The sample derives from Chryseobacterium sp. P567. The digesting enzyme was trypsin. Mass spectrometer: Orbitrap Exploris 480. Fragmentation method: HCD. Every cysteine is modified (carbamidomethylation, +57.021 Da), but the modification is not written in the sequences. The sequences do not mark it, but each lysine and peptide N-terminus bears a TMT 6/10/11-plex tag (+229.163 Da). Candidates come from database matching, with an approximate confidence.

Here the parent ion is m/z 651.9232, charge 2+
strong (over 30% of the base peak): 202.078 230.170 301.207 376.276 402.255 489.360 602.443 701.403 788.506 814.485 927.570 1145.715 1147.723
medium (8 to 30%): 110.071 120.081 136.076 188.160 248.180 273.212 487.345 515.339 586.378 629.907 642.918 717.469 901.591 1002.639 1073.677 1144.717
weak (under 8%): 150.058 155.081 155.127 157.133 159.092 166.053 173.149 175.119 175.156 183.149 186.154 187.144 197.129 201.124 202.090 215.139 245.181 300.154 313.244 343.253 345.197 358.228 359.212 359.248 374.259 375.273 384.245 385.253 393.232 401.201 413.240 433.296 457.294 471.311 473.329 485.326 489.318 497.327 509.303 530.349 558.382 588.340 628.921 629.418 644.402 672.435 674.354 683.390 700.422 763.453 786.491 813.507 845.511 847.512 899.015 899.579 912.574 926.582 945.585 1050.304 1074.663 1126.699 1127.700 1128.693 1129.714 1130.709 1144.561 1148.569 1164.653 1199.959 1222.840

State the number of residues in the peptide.
Its length is 8 residues.

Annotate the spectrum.
y(1) +K at 376.28 | y(2) +I at 489.36 | y(3) +L at 602.44 | y(4) +D at 717.47 | y(5) +A at 788.51 | y(6) +L at 901.59 | y(7) +T at 1002.64 | b(1) +A at 301.21 | b(2) +T at 402.26 | b(3) +L at 515.34 | b(4) +A at 586.38 | b(5) +D at 701.40 | b(6) +L at 814.49 | b(7) +I at 927.57 | y(1)-NH3 at 359.25 | b(2)-H2O at 384.25 | b(3)-H2O at 497.33 | b(5)-H2O at 683.39 | a(1) at 273.21 | a(2) at 374.26 | a(3) at 487.35 | a(4) at 558.38 | a(6) at 786.49 | a(7) at 899.58 | precursor-H2O 2+ at 642.92 | int. TL-CO at 187.14 | int. TL-H2O at 197.13 | int. TL at 215.14 | int. LAD at 300.15 | int. TLAD at 401.20 | int. LADL at 413.24 | tag ion at 230.17

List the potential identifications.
{"ATLADLIK": 0.99}

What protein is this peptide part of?
oxoglutarate dehydrogenase (succinyl-transferring) (EU348_07545, A0A411DKZ5, Chryseobacterium indologenes), residues 147 to 154; it is shared, with other genes numbering 2.

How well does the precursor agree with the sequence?
Theory gives m/z 651.9235; the error is then -0.4 ppm.

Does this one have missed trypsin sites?
No missed sites.